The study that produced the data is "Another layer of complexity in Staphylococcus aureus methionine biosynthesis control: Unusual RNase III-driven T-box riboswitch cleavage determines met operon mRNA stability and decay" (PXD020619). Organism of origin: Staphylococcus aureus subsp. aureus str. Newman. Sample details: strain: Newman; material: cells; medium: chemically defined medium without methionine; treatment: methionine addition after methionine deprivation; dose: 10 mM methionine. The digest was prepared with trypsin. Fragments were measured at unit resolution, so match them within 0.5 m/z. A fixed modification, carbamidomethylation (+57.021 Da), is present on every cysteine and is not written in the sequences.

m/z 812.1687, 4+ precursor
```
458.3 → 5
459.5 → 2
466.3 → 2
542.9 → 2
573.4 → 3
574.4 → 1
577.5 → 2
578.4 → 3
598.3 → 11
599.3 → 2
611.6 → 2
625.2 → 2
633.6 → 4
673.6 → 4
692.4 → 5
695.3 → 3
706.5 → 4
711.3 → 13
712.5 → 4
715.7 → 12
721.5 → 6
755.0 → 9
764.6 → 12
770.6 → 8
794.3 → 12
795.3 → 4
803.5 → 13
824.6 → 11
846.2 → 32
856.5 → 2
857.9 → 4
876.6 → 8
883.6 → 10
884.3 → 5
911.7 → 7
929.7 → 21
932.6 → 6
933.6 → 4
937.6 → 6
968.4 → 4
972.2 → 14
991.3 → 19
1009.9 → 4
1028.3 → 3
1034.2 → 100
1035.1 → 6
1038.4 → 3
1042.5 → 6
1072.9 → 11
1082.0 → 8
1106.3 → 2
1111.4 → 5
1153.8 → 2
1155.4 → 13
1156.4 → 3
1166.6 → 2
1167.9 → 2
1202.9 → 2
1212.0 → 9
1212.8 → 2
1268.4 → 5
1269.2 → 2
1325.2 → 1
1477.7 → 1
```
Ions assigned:
598.3,y5
599.3,y5 13C
711.3,y6
712.5,y6 13C
770.6,b20^3
803.5,b13^2
824.6,y7
846.2,b22^3
883.6,b23^3
937.6,y8
972.2,b25^3
1034.2,b27^3
1072.9,b19-H2O^2 or b19-NH3^2
1155.4,b20^2
1212.0,b21^2
1268.4,b22^2
First choice: K(+8.01)LEHQDR(+10.01)IDIPELPEDAGSFLIIHQGEQ
Confidence: near certain
Modified residues: a heavy SILAC label on K1 and a heavy SILAC label on R7
Chemical formula: C130[13C]12H223N33[15N]6O47
Precursor error: -0.8 ppm
Residues whose order the peaks leave open: K1-L13, P14-F20, H24-Q25, G26-E27